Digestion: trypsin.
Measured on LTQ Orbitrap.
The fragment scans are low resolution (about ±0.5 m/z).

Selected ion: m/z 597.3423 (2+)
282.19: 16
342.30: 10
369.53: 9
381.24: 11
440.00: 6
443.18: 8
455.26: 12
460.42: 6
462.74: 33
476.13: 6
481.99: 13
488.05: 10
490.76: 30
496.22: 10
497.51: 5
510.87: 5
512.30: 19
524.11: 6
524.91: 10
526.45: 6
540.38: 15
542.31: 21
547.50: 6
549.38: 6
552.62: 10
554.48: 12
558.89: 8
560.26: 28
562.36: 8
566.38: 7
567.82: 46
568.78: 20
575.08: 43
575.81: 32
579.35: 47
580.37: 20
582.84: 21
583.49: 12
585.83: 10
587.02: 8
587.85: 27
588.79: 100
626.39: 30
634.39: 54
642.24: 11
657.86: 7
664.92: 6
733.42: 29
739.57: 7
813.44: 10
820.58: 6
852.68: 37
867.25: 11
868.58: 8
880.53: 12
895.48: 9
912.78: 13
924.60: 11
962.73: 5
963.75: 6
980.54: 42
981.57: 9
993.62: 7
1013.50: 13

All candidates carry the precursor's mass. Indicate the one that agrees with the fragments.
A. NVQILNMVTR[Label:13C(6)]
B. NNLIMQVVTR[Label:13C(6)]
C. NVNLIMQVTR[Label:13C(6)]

Option: A; peptide: NVQILNMVTR[Label:13C(6)]. The number of matched b and y ions is 15 for A, 11 for B and 9 for C.

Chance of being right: 99%
Ion assignments: 282.19 y2, 381.24 y3, 512.30 y4, 626.39 y5, 739.57 y6, 852.68 y7, 980.54 y8, 490.76 y8^2, 342.30 b3, 455.26 b4, 813.44 b7, 1013.50 b9, 895.48 b8-NH3, 540.38 y9^2 or a5, 981.57 y8 13C